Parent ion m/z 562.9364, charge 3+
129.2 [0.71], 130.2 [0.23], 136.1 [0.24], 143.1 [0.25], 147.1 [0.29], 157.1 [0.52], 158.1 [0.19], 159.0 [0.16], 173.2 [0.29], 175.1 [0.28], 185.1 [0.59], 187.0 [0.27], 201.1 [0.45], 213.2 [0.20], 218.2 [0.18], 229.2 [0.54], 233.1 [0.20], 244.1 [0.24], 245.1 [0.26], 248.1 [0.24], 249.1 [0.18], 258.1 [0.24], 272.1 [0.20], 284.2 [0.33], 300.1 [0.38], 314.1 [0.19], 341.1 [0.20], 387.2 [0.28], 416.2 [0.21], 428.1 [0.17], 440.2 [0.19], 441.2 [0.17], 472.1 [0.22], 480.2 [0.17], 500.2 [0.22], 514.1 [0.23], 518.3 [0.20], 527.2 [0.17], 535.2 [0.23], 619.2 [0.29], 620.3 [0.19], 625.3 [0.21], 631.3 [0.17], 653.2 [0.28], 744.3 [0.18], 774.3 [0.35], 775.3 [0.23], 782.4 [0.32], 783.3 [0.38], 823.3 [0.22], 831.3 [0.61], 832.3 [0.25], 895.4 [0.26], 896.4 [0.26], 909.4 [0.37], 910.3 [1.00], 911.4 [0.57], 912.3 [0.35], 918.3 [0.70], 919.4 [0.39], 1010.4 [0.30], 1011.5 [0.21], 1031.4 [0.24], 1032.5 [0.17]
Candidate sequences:
1. GVIDAAELSGPYDDHK, 99%
Modifications: none
Precursor mass error: -1.4 ppm
Intensity explained: 34%
Bond coverage: 10 of 15
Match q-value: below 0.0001
Species: Trichodesmium erythraeum
Observed mass: 1685.787 Da
Fragment assignments: 129.2 is a2 or y1-H2O, 136.1 is immonium Y, 147.1 is y1, 157.1 is b2, 284.2 is y2, 416.2 is y7 2+, 514.1 is y4, 527.2 is b6, 774.3 is y6, 775.3 is y6 isotope, 831.3 is y7, 832.3 is y7 isotope, 895.4 is b10-H2O, 918.3 is y8, 919.4 is y8 isotope, 1010.4 is b11, 1011.5 is b11 isotope, 1031.4 is y9, 1032.5 is y9 isotope

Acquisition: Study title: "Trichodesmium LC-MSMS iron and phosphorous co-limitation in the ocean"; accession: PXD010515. Organism of origin: Trichodesmium erythraeum IMS101. Experimental condition: strain: IMS101. Proteins were digested with trypsin. Analysis was carried out on Orbitrap Fusion. Expect fragment mass errors of up to 0.5 m/z.